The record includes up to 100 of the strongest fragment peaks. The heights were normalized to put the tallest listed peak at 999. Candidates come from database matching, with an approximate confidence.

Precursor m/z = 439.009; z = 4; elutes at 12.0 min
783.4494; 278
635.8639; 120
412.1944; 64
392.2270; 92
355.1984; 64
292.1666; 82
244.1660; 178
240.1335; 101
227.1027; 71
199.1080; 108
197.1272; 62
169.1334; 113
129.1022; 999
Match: KPEKPVYKPGWAKPK
Match confidence: very likely, 90%
Modified residues: none; Formula: C85H133N21O19; Monoisotopic mass: 1752.0087 Da; Share of listed intensity explained: 77%; Backbone bonds with an ion: 4 of 14; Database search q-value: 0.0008; Protein match: Pseudouridine synthase (CCNA_00230, A0A0H3C6A3)
Fragment assignments:
* 244.17 = y2
* 783.45 = y7
* 392.23 = y7²⁺
* 635.86 = y11²⁺
* 355.20 = b3
* 129.10 = y1-H2O
* 412.19 = internal PGWA

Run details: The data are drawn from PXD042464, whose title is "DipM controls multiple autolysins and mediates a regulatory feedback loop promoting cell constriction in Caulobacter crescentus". The sample derives from Caulobacter vibrioides. The protease here was trypsin. Acquisition: HCD on Q Exactive Plus.